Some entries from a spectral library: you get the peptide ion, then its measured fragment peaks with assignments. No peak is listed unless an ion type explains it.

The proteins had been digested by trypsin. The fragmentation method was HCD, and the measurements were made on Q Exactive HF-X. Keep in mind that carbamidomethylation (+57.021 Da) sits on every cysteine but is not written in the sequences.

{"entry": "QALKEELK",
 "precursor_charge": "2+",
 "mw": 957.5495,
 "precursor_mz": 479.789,
 "mz": [101.109, 102.057, 129.104, 130.088, 147.115, 242.189, 260.200, 313.192, 371.233, 389.247, 441.290, 470.784, 471.277, 518.292, 552.324, 646.388, 681.366, 682.356, 699.374, 794.443, 795.445, 812.461],
 "intensity": [97, 70, 999, 154, 305, 45, 332, 91, 33, 44, 29, 323, 614, 58, 38, 70, 52, 65, 230, 31, 36, 280],
 "assignment": ["imm K", "imm E", "y1-H2O", "y1-NH3", "y1", "y2-H2O", "y2", "b3", "y3-H2O", "y3", "b4", "precursor-H2O^2+", "precursor-NH3^2+", "y4", "b5-H2O", "y5", "b6-H2O", "b6-NH3", "b6", "b7-H2O", "b7-NH3", "b7"]}
Confidence: 95%